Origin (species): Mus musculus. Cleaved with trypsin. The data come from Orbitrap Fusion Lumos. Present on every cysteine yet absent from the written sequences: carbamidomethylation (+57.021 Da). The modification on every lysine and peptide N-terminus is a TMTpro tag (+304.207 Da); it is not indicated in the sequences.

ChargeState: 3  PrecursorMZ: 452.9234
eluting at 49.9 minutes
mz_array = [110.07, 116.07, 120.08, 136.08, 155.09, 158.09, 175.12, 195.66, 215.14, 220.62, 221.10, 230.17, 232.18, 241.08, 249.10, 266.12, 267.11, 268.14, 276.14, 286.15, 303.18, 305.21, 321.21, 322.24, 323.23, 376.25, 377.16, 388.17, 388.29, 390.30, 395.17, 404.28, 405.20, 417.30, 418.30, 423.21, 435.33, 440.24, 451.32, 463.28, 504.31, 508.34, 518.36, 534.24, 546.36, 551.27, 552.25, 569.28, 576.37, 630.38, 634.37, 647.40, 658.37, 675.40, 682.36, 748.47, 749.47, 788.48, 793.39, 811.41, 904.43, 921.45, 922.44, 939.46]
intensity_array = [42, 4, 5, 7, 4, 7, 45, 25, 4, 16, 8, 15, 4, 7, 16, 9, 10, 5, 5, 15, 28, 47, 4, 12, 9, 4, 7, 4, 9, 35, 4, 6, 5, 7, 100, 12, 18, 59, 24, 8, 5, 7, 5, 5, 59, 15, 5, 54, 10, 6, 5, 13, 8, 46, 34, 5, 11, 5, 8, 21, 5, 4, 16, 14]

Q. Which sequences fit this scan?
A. IQELEHQR (0.99)

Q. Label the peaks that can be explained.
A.
* 110.07 = imm(H)
* 158.09 = y(1)-NH3
* 175.12 = y(1)
* 220.62 = y(3)++
* 249.10 = int EH-H2O
* 266.12 = int HQ
* 267.11 = int EH
* 276.14 = y(4)-H2O++
* 286.15 = y(2)-NH3
* 303.18 = y(2)
* 305.21 = intact tag
* 377.16 = int EHQ-H2O
* 390.30 = a(1)
* 395.17 = int EHQ
* 418.30 = b(1)
* 423.21 = y(3)-NH3
* 440.24 = y(3)
* 518.36 = a(2)
* 546.36 = b(2)
* 551.27 = y(4)-H2O
* 552.25 = y(4)-NH3
* 569.28 = y(4)
* 647.40 = a(3)
* 658.37 = b(3)-NH3
* 675.40 = b(3)
* 682.36 = y(5)
* 788.48 = b(4)
* 793.39 = y(6)-H2O
* 811.41 = y(6)
* 921.45 = y(7)-H2O
* 922.44 = y(7)-NH3
* 939.46 = y(7)

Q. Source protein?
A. Isoform 3 of Rab GTPase-activating protein 1-like (Rabgap1l, A6H6A9-3), residues 319 to 326.

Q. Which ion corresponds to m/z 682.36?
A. m/z 682.36 = y(5); the last 5 residues (LEHQR), charge 1+.